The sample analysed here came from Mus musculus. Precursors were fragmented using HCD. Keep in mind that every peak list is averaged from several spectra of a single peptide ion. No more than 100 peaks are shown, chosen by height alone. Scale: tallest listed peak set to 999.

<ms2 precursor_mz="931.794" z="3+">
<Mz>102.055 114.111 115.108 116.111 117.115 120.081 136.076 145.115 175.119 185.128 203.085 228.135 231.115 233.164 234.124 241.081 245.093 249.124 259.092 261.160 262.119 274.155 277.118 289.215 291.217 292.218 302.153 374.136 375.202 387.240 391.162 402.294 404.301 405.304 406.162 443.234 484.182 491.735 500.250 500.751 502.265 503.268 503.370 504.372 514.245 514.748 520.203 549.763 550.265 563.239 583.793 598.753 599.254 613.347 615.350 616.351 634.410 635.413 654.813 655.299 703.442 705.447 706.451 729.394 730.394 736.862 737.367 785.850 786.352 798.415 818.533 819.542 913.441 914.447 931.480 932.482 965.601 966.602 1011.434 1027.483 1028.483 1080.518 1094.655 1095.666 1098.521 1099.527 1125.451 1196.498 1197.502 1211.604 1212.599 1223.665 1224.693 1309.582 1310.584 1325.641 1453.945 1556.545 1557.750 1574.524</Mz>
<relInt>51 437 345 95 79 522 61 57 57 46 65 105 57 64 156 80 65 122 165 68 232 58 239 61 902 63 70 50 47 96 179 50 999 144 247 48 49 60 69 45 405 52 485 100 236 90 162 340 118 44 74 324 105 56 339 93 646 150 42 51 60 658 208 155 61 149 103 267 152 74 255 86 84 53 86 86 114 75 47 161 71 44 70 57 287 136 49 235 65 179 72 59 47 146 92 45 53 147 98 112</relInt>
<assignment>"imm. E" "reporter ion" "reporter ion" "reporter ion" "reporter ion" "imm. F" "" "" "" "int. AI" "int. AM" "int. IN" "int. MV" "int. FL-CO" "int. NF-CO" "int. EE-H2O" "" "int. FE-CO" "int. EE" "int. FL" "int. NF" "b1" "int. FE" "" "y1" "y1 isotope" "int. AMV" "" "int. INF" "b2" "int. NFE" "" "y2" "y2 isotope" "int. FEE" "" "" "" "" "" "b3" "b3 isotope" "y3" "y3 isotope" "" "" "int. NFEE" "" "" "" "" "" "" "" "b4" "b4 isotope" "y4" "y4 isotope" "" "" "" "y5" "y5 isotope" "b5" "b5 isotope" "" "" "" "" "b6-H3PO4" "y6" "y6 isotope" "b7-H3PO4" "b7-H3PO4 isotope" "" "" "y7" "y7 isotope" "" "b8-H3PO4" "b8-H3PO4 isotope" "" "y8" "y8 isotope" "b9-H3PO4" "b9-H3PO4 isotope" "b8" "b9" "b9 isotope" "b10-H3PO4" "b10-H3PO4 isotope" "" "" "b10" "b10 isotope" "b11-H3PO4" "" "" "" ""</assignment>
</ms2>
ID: [iTRAQ4plex]-ELDINS[Phospho]DNAINFEEFLAMVIK[iTRAQ4plex]
Chance of being right: 99%
Alternative assignments: none close
Share of listed intensity explained: 76%; Cleavages seen: 16 of 20; Protein: Protein S100-A8 (S100a8, P27005); Location: 57-77; Organism: Mus musculus; Order taken from the database: S6-N8, N11-E13